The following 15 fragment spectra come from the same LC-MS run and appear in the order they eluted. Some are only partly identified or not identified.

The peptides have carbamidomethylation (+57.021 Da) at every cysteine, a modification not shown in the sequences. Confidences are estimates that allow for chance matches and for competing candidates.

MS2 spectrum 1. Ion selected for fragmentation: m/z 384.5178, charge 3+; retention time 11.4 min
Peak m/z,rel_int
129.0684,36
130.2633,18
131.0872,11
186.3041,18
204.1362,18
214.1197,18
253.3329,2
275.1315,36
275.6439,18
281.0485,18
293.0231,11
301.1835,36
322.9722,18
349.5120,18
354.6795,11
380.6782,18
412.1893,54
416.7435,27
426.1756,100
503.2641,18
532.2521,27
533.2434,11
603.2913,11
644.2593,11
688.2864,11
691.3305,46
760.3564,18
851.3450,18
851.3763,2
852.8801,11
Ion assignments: 204.1362 -> y2 | 301.1835 -> y3 | 532.2521 -> y5 | 603.2913 -> y6 | 275.1315 -> b4++ | 691.3305 -> b6 | 851.3450 -> b7 | 426.1756 -> b7++
Proposed sequence: [+26.0157]-HRNDAACPGK, probability 0.75; or none of these, probability 0.25

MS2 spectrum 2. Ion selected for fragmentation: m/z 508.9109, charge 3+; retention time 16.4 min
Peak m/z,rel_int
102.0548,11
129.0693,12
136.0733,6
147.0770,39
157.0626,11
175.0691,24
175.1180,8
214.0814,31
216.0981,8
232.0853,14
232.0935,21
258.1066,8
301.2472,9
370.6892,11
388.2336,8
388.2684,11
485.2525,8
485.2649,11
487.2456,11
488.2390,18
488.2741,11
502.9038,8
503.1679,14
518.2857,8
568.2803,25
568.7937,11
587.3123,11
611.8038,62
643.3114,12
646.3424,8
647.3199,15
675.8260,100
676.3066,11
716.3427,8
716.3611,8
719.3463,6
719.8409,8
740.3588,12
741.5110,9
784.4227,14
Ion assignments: 175.1180 -> y1 | 388.2336 -> y3 | 568.2803 -> y10++ | 611.8038 -> y11++ | 647.3199 -> y12++ | 719.3463 -> y14++ | 175.0691 -> b2 | 232.0935 -> b3 | 675.8260 -> b14++ | 485.2525 -> y4-H2O | 157.0626 -> b2-H2O | 214.0814 -> b3-H2O | 147.0770 -> a2 | 502.9038 -> p-H2O+++ | 129.0693 -> int. GA | 216.0981 -> int. SGA | 136.0733 -> imm(Y) | 719.8409 -> y14++ isotope
Proposed sequence: SSGASYNAQGVN[+0.9840]GRR, probability 0.50; or SSGASYN[+0.9840]AQGVNGRR, probability 0.25; or SSGASYNAQ[+0.9840]GVNGRR, probability 0.10; or none of these, probability 0.15
The peaks do not settle the modification site.

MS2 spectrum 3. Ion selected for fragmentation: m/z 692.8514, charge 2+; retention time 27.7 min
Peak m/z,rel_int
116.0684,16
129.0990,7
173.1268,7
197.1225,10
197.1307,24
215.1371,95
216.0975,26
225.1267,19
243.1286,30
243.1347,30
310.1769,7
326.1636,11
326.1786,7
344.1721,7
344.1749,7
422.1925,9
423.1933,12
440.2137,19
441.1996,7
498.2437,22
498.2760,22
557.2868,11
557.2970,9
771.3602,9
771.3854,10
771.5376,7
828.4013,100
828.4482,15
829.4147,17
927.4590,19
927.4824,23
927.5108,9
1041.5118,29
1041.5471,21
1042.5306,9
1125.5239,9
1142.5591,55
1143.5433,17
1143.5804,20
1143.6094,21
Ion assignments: 310.1769 -> y2 | 498.2437 -> y4 | 771.3854 -> y7 | 828.4013 -> y8 | 927.4824 -> y9 | 1041.5118 -> y10 | 1142.5591 -> y11 | 243.1347 -> b2 | 344.1749 -> b3 | 557.2970 -> b5 | 129.0990 -> y1-H2O | 1125.5239 -> y11-NH3 | 225.1267 -> b2-H2O | 326.1636 -> b3-H2O | 440.2137 -> b4-H2O | 441.1996 -> b4-NH3 | 771.3602 -> b8-NH3 | 116.0684 -> a1 | 215.1371 -> a2 | 216.0975 -> int. TN | 829.4147 -> y8 isotope | 1042.5306 -> y10 isotope | 1143.5433 -> y11 isotope | 1143.5804 -> y11 isotope
Proposed sequence: [+42.0106]-TVTNVGSSVSTYK, probability 0.70; or none of these, probability 0.30

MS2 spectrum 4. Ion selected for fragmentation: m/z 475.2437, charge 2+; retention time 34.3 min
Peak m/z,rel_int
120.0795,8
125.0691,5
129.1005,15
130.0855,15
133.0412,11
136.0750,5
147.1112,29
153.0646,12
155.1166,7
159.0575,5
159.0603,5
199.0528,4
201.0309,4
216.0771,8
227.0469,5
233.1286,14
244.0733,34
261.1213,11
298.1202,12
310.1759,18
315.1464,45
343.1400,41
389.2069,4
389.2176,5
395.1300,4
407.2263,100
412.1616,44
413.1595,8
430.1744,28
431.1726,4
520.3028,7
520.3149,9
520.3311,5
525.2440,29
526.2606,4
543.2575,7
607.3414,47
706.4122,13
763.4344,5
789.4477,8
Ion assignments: 147.1112 -> y1 | 310.1759 -> y2 | 407.2263 -> y3 | 520.3149 -> y4 | 607.3414 -> y5 | 706.4122 -> y6 | 763.4344 -> y7 | 244.0733 -> b2 | 343.1400 -> b3 | 430.1744 -> b4 | 543.2575 -> b5 | 129.1005 -> y1-H2O | 130.0855 -> y1-NH3 | 389.2176 -> y3-H2O | 412.1616 -> b4-H2O | 525.2440 -> b5-H2O | 159.0575 -> a1 | 216.0771 -> a2 | 315.1464 -> a3 | 233.1286 -> int. PY-CO | 261.1213 -> int. PY | 133.0412 -> imm(C(cam)) | 136.0750 -> imm(Y) | 413.1595 -> b4-H2O isotope | 431.1726 -> b4 isotope
Proposed sequence: [+26.0157]-CGVSIPYK, probability 0.90

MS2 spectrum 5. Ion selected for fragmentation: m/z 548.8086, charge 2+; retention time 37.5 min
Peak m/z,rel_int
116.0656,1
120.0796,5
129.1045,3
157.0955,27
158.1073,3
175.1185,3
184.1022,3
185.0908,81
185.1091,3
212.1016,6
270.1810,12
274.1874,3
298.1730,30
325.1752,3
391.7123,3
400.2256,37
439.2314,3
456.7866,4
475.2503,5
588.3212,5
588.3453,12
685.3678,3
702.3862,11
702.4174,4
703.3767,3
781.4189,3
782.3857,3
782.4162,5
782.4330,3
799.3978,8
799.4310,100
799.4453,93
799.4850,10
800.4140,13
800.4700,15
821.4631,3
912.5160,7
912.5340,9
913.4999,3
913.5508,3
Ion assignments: 175.1185 -> y1 | 274.1874 -> y2 | 475.2503 -> y4 | 588.3453 -> y5 | 702.3862 -> y6 | 799.4453 -> y7 | 400.2256 -> y7++ | 912.5340 -> y8 | 185.0908 -> b2 | 298.1730 -> b3 | 685.3678 -> y6-NH3 | 781.4189 -> y7-H2O | 782.4162 -> y7-NH3 | 391.7123 -> y7-NH3++ | 157.0955 -> a2 | 270.1810 -> a3 | 212.1016 -> int. PN | 439.2314 -> int. PNLN | 782.4330 -> y7-H2O isotope | 913.5508 -> y8 isotope
Proposed sequence: [+26.0157]-SALPNLNSVR, probability 0.85; or none of these, probability 0.15

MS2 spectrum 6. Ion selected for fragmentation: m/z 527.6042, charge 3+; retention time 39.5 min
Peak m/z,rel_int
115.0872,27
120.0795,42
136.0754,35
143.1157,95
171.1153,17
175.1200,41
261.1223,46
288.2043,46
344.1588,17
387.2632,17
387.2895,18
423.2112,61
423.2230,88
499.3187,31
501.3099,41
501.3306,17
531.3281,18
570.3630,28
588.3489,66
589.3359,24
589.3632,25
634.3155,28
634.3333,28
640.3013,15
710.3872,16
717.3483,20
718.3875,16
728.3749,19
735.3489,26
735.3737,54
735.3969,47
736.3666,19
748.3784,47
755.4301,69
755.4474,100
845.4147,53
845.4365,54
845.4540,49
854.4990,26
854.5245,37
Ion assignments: 175.1200 -> y1 | 288.2043 -> y2 | 501.3099 -> y4 | 588.3489 -> y5 | 748.3784 -> y6 | 845.4365 -> y7 | 423.2230 -> y7++ | 634.3155 -> b5 | 735.3737 -> b6 | 717.3483 -> b6-H2O | 136.0754 -> imm(Y) | 736.3666 -> b6 isotope
Proposed sequence: LPYPYTPCSNVIR via the M+1 peak, probability 0.99

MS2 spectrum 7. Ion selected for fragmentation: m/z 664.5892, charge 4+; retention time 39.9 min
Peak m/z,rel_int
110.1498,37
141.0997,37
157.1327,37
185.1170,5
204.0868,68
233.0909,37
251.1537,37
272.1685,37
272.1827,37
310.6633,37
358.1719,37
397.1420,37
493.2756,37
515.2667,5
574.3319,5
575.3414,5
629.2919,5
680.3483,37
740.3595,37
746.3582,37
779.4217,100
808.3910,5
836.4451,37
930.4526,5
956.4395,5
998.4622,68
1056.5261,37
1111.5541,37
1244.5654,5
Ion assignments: 740.3595 -> y6 | 998.4622 -> y10 | 1111.5541 -> y11 | 251.1537 -> b2 | 680.3483 -> b7 | 779.4217 -> b8 | 836.4451 -> b9 | 515.2667 -> b17+++
Proposed sequence: LHGFPAGVGQTVGAGGHISGGGYGTMLR via the M+1 peak, probability 0.90

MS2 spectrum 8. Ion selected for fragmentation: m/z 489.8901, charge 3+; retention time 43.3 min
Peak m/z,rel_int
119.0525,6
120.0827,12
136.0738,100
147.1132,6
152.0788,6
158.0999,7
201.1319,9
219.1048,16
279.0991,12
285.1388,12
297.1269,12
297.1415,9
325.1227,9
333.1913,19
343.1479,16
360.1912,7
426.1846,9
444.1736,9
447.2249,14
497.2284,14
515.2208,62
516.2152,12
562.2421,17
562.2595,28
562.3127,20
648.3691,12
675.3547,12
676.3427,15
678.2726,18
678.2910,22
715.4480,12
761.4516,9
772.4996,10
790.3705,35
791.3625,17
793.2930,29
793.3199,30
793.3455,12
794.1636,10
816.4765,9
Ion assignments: 147.1132 -> y1 | 333.1913 -> y2 | 447.2249 -> y3 | 562.2595 -> y4 | 675.3547 -> y5 | 790.3705 -> y6 | 343.1479 -> b2 | 444.1736 -> b3 | 515.2208 -> b4 | 678.2910 -> b5 | 793.3199 -> b6 | 325.1227 -> b2-H2O | 426.1846 -> b3-H2O | 497.2284 -> b4-H2O | 152.0788 -> a1 | 279.0991 -> int. YD | 136.0738 -> imm(Y) | 516.2152 -> b4 isotope | 791.3625 -> y6 isotope
Proposed sequence: [+42.0106]-HYTAYDLDNWK, probability 0.85; or none of these, probability 0.15

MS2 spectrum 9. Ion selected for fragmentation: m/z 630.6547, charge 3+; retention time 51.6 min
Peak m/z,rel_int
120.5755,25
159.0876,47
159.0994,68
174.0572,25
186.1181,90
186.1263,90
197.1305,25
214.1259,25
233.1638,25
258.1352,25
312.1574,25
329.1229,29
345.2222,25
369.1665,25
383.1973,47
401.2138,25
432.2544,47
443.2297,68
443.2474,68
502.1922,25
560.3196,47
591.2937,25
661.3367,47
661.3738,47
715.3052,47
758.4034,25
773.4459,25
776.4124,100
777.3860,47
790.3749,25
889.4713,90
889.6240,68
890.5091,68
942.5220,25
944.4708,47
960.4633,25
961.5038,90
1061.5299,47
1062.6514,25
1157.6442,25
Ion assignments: 345.2222 -> y3 | 432.2544 -> y4 | 560.3196 -> y5 | 661.3738 -> y6 | 776.4124 -> y7 | 889.4713 -> y8 | 1061.5299 -> y10 | 214.1259 -> b2 | 715.3052 -> b6 | 758.4034 -> y7-H2O | 942.5220 -> y9-H2O | 1157.6442 -> y11-NH3 | 186.1263 -> a2 | 502.1922 -> int. WAED
Proposed sequence: NVWAEDITAIDTQSGIR via the M+1 peak, probability 0.99

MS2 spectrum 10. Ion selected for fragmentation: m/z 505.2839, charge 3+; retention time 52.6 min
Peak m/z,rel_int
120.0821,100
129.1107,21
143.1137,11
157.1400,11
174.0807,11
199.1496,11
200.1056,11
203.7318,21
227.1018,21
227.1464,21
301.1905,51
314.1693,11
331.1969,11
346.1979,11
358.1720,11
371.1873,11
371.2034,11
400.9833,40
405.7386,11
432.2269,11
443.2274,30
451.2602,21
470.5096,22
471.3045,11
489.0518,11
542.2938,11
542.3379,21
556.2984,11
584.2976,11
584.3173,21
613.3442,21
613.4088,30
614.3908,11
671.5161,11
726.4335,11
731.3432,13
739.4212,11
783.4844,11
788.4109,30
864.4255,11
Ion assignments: 301.1905 -> y3 | 471.3045 -> y5 | 542.3379 -> y6 | 613.3442 -> y7 | 726.4335 -> y8 | 783.4844 -> y9 | 227.1464 -> b2 | 314.1693 -> b3 | 371.1873 -> b4 | 584.2976 -> b6 | 731.3432 -> b7 | 788.4109 -> b8 | 199.1496 -> a2 | 200.1056 -> int. AAG | 358.1720 -> int. SGVN | 432.2269 -> int. NFGL | 120.0821 -> imm(F)
Proposed sequence: [+26.0157]-SISGVNFGLAAGLPGK, probability 0.85; or none of these, probability 0.15

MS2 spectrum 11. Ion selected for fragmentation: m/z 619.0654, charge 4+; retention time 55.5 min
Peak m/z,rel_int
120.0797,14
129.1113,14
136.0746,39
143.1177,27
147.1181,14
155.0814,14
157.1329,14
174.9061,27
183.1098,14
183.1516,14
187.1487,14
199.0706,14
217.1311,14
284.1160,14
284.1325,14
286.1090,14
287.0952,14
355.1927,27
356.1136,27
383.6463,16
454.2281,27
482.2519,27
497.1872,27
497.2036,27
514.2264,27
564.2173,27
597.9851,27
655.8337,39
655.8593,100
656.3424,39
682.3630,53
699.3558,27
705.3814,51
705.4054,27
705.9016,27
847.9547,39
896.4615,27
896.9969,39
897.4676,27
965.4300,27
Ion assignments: 482.2519 -> y7++ | 655.8593 -> y10++ | 705.3814 -> y11++ | 847.9547 -> y14++ | 896.4615 -> y15++ | 597.9851 -> y15+++ | 287.0952 -> b3 | 514.2264 -> b5 | 965.4300 -> b10 | 497.2036 -> b5-NH3 | 286.1090 -> int. GNN | 129.1113 -> imm(R) | 136.0746 -> imm(Y)
Proposed sequence: N[+0.9840]GNNLPAPGEVVALYNQYNIRR, probability 0.50; or NGN[+0.9840]NLPAPGEVVALYNQYNIRR, probability 0.15; or NGNN[+0.9840]LPAPGEVVALYNQYNIRR, probability 0.05; or none of these, probability 0.30
The peaks do not settle the modification site.

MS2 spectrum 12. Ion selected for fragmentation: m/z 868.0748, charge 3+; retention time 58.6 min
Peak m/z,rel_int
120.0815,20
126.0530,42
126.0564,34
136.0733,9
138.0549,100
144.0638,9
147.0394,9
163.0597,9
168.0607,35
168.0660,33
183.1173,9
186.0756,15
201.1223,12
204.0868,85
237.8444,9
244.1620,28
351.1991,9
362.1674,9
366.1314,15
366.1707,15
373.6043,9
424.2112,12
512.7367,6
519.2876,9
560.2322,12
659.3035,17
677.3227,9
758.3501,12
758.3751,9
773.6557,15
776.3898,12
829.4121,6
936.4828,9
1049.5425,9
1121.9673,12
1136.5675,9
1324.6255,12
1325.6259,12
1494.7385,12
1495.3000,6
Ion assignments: 244.1620 -> y2 | 936.4828 -> y8 | 424.2112 -> b5 | 519.2876 -> b6-H2O | 120.0815 -> imm(F) | 136.0733 -> imm(Y)
Proposed sequence: [+26.0157]-AAPASILDTCYDFSQYDTVDVPK, probability 0.30; or none of these, probability 0.70

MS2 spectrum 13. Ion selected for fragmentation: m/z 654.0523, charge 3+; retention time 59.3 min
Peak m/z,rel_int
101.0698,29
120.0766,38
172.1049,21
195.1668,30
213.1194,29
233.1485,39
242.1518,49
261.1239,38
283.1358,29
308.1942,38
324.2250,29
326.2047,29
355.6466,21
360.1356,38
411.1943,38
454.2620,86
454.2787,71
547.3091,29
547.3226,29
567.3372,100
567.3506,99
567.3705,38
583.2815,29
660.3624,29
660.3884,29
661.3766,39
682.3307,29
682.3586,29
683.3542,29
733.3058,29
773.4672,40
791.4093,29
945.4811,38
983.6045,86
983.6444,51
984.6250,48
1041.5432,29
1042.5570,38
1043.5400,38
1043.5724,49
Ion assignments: 547.3091 -> y5 | 660.3884 -> y6 | 773.4672 -> y7 | 983.6045 -> y9 | 213.1194 -> b2 | 326.2047 -> b3 | 454.2620 -> b4 | 567.3506 -> b5 | 547.3226 -> y10-H2O++ | 308.1942 -> b3-H2O | 283.1358 -> int. PGQ | 324.2250 -> int. PLL | 411.1943 -> int. PGQQ | 101.0698 -> imm(Q)
Proposed sequence: [+26.0157]-VSIQLPGQQPLLITEVAK, probability 0.40; or none of these, probability 0.60

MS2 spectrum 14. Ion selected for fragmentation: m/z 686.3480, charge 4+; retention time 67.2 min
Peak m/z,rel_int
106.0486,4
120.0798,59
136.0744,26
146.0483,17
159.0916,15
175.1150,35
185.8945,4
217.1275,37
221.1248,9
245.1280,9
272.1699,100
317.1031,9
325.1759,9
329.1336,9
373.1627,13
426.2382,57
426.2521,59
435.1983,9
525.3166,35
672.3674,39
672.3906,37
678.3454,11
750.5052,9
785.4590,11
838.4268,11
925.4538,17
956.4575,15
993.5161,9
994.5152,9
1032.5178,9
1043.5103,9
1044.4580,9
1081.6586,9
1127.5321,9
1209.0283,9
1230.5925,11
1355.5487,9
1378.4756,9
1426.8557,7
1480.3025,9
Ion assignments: -
Proposed sequence: unassigned

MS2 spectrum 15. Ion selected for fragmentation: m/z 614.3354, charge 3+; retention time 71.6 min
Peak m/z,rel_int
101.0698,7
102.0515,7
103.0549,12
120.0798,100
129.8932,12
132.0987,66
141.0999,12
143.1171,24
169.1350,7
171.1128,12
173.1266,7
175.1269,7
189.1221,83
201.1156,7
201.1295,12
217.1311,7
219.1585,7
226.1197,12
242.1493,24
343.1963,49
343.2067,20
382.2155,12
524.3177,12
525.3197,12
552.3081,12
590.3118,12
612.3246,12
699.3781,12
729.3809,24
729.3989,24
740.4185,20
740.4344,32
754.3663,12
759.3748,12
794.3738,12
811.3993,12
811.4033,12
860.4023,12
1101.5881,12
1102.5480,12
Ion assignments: 132.0987 -> y1 | 189.1221 -> y2 | 740.4344 -> y8 | 242.1493 -> b3 | 343.1963 -> b4 | 729.3989 -> b8 | 1101.5881 -> b11 | 171.1128 -> y2-H2O | 226.1197 -> int. PQ | 552.3081 -> int. PGLNGL | 101.0698 -> imm(Q) | 120.0798 -> imm(F)
Proposed sequence: AAVTPAFAPQFPGLNGLGL, probability 0.85; or none of these, probability 0.15

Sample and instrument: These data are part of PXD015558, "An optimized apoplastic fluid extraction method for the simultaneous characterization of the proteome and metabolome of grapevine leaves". Organism of origin: Vitis vinifera. Apoplastic fluid from vacuum-infiltrated leaves; proteins precipitated with ammonium acetate in methanol, separated by 1D gel into two fractions, in-gel trypsin digestion; nanoLC425 Eksigent coupled to a TripleTOF 6600, search against NCBI Vitis vinifera. Recorded for this sample: material: leaf apoplastic fluid; extract: apoplastic proteins, methanol/ammonium acetate precipitated, in-gel trypsin digest. Peptides were generated by digestion with trypsin. Instrument used: TripleTOF 6600.